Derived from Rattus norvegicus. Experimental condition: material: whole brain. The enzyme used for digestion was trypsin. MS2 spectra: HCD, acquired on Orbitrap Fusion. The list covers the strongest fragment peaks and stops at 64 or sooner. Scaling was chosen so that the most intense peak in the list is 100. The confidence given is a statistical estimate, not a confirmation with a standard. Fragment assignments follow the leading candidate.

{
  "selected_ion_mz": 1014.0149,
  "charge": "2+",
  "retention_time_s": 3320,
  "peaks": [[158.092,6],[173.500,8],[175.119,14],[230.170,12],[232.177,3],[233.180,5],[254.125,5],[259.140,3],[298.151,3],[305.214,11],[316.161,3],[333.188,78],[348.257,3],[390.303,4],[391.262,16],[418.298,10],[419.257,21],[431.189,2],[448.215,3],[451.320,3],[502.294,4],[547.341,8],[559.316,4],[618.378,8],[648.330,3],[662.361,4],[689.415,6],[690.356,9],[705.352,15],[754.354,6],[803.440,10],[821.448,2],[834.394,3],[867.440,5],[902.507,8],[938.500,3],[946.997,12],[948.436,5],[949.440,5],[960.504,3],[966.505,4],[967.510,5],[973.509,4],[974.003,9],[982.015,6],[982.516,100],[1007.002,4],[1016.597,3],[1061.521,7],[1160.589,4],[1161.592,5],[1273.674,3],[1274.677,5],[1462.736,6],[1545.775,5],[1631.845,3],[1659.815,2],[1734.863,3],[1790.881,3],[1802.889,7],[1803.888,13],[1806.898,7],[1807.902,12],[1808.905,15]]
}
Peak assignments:
- y1, 175.119
- y3, 333.188
- y4, 448.215
- y6, 648.330
- y7, 705.352
- y8, 834.394
- y9, 948.436
- y10, 1061.521
- y11, 1160.589
- y12, 1273.674
- b1, 419.257
- b4, 754.354
- b5, 867.440
- b6, 966.505
- y1-17, 158.092
- y2-17, 259.140
- y3-17, 316.161
- y4-17, 431.189
- b4-64, 690.356
- b5-64, 803.440
- b6-64, 902.507
- a1, 391.262
- precursor-64^2+, 982.015
- tag ion, 305.214
- y9 isotope, 949.440
- b6 isotope, 967.510
- y11 isotope, 1161.592
Top candidate: (tmtpro)-NMGM(ox)IVINEGSLDGTR (0.70); alternatively (tmtpro)-NM(ox)GMIVINEGSLDGTR (0.25)
From protein: Phospholipid-transporting ATPase (Atp8a1, A6JDA0)
Location: 690-705
Species: Rattus norvegicus
Neutral mass: 2026.015 Da